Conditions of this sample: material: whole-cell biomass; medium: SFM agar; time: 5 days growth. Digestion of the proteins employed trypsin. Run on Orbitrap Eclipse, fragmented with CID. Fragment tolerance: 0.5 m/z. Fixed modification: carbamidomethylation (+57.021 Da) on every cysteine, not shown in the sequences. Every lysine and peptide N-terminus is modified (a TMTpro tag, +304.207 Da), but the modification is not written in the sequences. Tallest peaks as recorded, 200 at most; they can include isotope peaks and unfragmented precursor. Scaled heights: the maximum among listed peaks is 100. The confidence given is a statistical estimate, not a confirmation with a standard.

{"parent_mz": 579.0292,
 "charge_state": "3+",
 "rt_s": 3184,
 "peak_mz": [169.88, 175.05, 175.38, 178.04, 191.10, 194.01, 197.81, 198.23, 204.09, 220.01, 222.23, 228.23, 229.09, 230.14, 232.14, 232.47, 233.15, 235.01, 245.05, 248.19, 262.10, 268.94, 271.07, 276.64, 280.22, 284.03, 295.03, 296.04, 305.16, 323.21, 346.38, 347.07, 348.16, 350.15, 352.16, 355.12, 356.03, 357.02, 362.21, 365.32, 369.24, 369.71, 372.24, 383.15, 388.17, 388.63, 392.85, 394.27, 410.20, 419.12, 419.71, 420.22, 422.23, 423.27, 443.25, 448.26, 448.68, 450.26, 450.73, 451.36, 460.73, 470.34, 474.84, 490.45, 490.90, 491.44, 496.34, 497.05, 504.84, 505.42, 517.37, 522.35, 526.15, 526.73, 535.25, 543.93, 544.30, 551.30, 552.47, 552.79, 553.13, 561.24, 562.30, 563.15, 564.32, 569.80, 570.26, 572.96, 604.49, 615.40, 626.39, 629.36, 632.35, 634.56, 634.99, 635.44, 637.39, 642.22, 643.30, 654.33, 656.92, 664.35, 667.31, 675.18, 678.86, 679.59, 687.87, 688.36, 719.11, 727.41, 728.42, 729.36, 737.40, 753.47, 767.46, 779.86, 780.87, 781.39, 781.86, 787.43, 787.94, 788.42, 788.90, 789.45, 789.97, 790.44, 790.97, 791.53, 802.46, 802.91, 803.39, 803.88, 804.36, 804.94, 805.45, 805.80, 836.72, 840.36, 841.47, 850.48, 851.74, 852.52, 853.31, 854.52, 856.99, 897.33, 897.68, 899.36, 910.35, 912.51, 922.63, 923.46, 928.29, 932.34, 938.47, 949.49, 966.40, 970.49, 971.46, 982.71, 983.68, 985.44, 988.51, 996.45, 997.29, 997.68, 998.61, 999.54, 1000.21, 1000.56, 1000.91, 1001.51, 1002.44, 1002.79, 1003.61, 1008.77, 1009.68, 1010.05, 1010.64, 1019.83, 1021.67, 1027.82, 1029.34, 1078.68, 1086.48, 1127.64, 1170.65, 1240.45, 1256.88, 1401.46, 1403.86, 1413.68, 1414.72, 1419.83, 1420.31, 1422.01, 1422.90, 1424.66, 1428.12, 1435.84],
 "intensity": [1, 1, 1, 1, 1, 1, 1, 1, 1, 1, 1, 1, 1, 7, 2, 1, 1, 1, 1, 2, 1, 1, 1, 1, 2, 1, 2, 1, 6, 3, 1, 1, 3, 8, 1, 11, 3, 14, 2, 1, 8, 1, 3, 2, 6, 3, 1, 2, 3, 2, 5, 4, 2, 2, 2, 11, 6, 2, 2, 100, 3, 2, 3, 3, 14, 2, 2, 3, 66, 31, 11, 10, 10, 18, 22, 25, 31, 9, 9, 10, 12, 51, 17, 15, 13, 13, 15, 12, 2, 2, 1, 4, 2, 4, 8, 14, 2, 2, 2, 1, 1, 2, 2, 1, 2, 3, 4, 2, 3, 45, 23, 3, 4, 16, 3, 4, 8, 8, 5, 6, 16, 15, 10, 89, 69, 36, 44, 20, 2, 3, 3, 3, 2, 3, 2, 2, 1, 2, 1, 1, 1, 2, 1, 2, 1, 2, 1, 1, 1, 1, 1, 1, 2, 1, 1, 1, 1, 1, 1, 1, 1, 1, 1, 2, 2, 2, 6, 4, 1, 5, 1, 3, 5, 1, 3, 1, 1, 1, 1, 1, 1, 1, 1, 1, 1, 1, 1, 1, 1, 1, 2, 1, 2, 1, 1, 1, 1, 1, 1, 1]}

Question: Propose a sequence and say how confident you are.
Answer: KTGIPAPTVSR, probability 0.99

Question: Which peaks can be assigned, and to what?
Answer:
355.12	y7-H2O^2
448.26	b3^2
490.90	y10-H2O^2
504.84	b4^2
544.30	b5-H2O^2
553.13	b5^2
687.87	b8^2
727.41	y7
728.42	y7 M+1
780.87	b10^2
998.61	y10
999.54	y10 M+1